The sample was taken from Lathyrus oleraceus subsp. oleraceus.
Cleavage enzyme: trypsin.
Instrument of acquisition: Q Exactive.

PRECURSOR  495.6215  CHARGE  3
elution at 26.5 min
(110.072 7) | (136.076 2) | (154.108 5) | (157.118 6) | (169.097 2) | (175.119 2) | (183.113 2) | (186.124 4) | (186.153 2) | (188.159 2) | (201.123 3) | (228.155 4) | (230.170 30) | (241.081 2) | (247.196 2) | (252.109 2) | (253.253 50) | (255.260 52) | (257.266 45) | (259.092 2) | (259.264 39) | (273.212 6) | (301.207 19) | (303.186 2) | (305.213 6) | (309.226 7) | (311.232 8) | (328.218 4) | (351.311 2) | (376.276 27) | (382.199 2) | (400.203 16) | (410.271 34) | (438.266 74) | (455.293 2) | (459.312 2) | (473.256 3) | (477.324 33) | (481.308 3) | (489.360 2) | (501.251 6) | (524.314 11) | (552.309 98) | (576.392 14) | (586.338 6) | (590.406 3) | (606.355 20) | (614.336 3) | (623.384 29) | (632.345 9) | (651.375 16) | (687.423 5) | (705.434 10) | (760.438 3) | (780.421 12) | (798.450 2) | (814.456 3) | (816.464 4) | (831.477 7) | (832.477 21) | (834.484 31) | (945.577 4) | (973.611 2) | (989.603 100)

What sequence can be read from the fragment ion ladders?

Neutral precursor mass: 1483.843 Da, from m/z 495.6215 at charge 3+.

With water plus a proton (19.018) as the starting point, the y ladder from the C-terminus reads:
y1 376.276: +357.258 = K(+229.16)
y2 477.324: +101.048 = T
y3 576.392: +99.068 = V
y4 705.434: +129.042 = E
y5 834.484: +129.050 = E
From the final y ion to the whole peptide (MH+): 650.37 = residues left unassigned

b ladder, starting at 1.007 for a proton, read from the N-terminus:
b1 301.207: +300.200 = A with the terminal +229.16
b2 438.266: +137.059 = H
b3 552.309: +114.043 = N
b4 651.375: +99.066 = V
b5 780.421: +129.046 = E

The peptide that matches is (tmt)-AHNVEEVTK(tmt), with a calculated mass of 1483.840 Da.

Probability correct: 99%
Labelled peaks: {"H immonium": 110.072, "int(VT-H2O)": 183.113, "int(VT)": 201.123, "cleaved tag": 230.170, "int(EE-H2O)": 241.081, "int(HN)": 252.109, "int(EE)": 259.092, "a1": 273.212, "b1": 301.207, "y1": 376.276, "b5-NH3^2": 382.199, "a2": 410.271, "b2": 438.266, "y2-H2O": 459.312, "y2": 477.324, "a3": 524.314, "b3": 552.309, "y3": 576.392, "a4": 623.384, "b4": 651.375, "y4-H2O": 687.423, "y4": 705.434, "b5": 780.421, "y5-H2O": 816.464, "y5": 834.484}